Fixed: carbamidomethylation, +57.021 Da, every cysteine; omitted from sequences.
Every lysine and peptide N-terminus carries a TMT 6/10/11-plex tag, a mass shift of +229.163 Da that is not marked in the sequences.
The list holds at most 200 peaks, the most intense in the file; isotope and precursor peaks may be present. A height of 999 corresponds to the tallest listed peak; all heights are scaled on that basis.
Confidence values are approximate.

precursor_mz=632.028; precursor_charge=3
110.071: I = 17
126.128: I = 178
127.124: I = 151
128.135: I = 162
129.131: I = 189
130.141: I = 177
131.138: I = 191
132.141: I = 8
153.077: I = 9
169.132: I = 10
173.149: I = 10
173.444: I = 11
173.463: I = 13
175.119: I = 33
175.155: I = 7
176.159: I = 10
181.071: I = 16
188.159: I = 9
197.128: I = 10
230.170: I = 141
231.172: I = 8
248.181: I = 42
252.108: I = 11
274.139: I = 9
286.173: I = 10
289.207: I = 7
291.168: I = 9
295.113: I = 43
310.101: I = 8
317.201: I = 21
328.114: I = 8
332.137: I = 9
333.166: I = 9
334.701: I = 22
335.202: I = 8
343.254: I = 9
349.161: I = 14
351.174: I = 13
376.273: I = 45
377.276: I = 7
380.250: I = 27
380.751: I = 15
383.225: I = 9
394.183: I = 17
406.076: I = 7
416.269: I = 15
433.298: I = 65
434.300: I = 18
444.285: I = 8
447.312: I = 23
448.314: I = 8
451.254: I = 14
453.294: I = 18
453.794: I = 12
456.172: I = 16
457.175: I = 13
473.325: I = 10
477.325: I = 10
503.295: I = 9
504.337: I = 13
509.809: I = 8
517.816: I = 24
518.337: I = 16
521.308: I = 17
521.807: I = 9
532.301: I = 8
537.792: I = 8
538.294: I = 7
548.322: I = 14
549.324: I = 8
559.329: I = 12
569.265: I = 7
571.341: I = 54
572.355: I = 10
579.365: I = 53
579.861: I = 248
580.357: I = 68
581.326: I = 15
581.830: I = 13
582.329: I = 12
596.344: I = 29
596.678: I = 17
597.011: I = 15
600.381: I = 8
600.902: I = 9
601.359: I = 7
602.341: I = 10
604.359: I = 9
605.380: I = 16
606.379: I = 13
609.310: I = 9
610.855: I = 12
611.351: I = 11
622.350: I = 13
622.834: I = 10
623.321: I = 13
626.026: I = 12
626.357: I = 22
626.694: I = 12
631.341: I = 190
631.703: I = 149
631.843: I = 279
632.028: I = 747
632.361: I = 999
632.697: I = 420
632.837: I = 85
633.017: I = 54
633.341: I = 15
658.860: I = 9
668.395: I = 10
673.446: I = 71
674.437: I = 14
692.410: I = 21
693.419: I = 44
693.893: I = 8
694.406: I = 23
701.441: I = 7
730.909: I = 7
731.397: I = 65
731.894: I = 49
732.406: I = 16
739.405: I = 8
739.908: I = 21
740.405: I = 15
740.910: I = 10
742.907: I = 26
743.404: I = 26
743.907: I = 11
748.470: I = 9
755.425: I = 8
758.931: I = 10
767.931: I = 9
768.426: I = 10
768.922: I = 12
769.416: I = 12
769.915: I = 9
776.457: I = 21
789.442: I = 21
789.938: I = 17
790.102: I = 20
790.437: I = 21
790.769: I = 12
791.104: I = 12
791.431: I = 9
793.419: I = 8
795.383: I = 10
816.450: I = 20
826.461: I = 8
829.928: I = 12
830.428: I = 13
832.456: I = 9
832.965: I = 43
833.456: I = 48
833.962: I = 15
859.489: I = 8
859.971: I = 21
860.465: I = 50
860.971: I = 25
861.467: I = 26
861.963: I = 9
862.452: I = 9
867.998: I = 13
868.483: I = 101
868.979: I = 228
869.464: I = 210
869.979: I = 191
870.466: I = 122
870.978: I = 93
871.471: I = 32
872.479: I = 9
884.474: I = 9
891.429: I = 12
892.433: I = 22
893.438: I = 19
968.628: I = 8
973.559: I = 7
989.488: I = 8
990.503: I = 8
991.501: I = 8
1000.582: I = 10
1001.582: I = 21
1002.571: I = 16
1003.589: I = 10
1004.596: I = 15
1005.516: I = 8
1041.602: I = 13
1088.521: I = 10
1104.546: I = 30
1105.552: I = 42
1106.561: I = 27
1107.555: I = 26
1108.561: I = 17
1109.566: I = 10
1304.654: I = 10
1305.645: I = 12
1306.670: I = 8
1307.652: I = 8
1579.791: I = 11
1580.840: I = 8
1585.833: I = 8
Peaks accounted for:
y1 +K 376.273
y2 +G 433.298
y3 +D 548.322
y4²⁺ +K 453.294
y5²⁺ +E 517.816
y9²⁺ 739.908
y10²⁺ +V 789.442
b1 +S 317.201
b2 +V 416.269
b3 +S 503.295
b6 +EVE 860.465
b7 +E 989.488
b9²⁺ +KD 731.397
y4-H2O²⁺ 444.285
y9-H2O²⁺ 730.909
a1 289.207
a6 832.456
prec-H2O³⁺ 626.026
prec-NH3³⁺ 626.357
prec³⁺ 632.028
tag ion 230.170
reporter ion 126.128
reporter ion 127.124
reporter ion 128.135
reporter ion 129.131
reporter ion 130.141
reporter ion 131.138
reporter ion M+1 132.141
tag ion M+1 231.172
y1 M+1 377.276
y2 M+1 434.300
y4²⁺ M+1 453.794
y3 M+1 549.324
prec-NH3³⁺ M+1 626.694
prec³⁺ M+1 632.361
prec³⁺ M+2 632.697
b9²⁺ M+1 731.894
y9²⁺ M+1 740.405
y9²⁺ M+2 740.910
y10²⁺ M+1 789.938
y10²⁺ M+2 790.437
b6 M+1 861.467
Proposed peptide: SVSEVEEKDGK (confidence 90%)
Modifications: only the fixed ones; Elemental formula: C73[13C]12H143N16[15N]3O28; Matched intensity: 49%; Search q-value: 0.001; Taxon: Arabidopsis thaliana; Measured neutral mass: 1893.062 Da; Residues the ladder does not order: E4-E6

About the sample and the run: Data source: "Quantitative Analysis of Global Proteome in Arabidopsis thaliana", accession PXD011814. The sample comes from Arabidopsis thaliana. Quantitative proteomics of Arabidopsis thaliana seedlings comparing the gr1 mutant with wild type. Samples were TMT 6-plex labelled, pooled and fractionated by high pH reverse-phase HPLC, so each run is one fraction of the mixed sample. Experimental condition: material: seedling. Peptides were generated by digestion with trypsin. The mass spectrometer used was Q Exactive, with HCD as the fragmentation method.